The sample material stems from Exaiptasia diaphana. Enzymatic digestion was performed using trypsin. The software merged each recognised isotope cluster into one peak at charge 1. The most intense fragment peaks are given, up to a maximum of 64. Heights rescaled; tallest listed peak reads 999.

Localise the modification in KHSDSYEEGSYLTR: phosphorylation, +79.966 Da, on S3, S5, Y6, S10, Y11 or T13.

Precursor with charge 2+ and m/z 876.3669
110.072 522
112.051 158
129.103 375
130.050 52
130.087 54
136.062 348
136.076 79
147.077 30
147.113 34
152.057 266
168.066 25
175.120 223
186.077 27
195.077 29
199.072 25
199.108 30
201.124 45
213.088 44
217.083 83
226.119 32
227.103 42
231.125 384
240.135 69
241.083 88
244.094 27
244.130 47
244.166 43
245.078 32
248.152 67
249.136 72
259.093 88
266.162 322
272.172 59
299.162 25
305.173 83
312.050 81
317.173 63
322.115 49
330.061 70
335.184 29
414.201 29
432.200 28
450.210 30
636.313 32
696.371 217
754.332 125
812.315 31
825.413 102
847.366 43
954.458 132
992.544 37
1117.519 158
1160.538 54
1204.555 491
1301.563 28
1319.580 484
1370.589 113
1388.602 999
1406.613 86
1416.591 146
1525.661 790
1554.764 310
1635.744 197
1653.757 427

y10 at 1204.555 and y11 at 1319.580 can be explained by S3 but not by S5. y9 at 1117.519, y10 at 1204.555 and y11 at 1319.580 will fit S3 but will not fit Y6. When tested against y6 at 696.371, y10 at 1204.555 and y11 at 1319.580, the placement at S3 holds and the placement at S10 does not. The site is S3, that is, KHS[Phospho]DSYEEGSYLTR.

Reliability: 99%
Fragment ions: H immonium (110.072) | Y immonium (136.076) | y1 (175.120) | int EE-H2O (241.083) | b2-H2O (248.152) | b2-NH3 (249.136) | int EE (259.093) | b2 (266.162) | b3-H3PO4 (335.184) | b4-H3PO4 (450.210) | y6 (696.371) | y7 (825.413) | y8 (954.458) | y9 (1117.519) | y10 (1204.555) | y11-H2O (1301.563) | y11 (1319.580) | y12-H3PO4 (1388.602) | y13-H3PO4 (1525.661)